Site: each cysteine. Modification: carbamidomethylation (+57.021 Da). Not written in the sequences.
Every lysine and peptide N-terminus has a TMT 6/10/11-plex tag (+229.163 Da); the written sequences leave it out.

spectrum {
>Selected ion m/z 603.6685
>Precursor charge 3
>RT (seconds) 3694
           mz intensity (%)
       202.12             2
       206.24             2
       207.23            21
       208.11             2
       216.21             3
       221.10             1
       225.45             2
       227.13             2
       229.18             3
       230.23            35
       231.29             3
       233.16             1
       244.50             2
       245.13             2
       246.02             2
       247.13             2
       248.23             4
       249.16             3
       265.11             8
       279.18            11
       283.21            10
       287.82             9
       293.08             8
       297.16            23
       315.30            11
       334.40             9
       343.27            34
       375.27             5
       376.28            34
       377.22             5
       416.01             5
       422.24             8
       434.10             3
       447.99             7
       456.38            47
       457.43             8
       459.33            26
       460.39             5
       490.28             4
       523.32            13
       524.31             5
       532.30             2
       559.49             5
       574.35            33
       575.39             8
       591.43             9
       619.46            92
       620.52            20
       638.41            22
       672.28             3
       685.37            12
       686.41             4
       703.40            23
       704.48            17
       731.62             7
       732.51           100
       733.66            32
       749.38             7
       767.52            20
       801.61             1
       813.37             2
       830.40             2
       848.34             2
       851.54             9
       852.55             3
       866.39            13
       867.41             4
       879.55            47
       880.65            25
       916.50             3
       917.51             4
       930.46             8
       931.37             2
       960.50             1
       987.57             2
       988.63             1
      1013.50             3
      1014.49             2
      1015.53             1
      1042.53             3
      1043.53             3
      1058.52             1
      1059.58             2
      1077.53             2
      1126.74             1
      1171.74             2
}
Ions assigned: 376.28 (y1 +K), 523.32 (y2 +M(+15.99)), 638.41 (y3 +D), 767.52 (y4 +E), 930.46 (y5 +Y), 1077.53 (y6 +F), 343.27 (b1 +I), 456.38 (b2 +L), 619.46 (b3 +Y), 732.51 (b4 +L), 879.55 (b5 +F), 1042.53 (b6 +Y), 1171.74 (b7 +E), 749.38 (y4-18), 1059.58 (y6-18), 315.30 (a1), 591.43 (a3), 377.22 (y1 isotope), 457.43 (b2 isotope), 524.31 (y2 isotope), 620.52 (b3 isotope), 733.66 (b4 isotope), 880.65 (b5 isotope), 931.37 (y5 isotope), 1043.53 (b6 isotope)
Match: ILYLFYEDM(+15.99)K
Confidence: 0.99
Runners-up: none
Elemental formula: C81[13C]8H135N13[15N]2O22S
Mass error: +0.0 ppm
Neutral mass: 1807.984 Da
Order not shown by the fragments: none

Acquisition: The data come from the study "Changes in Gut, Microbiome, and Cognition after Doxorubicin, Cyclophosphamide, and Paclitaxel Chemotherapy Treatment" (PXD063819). Taxonomy: Mus musculus. Protein cleavage by trypsin. Mass spectrometer: Orbitrap Eclipse. Fragments were measured at unit resolution, so match them within 0.5 m/z.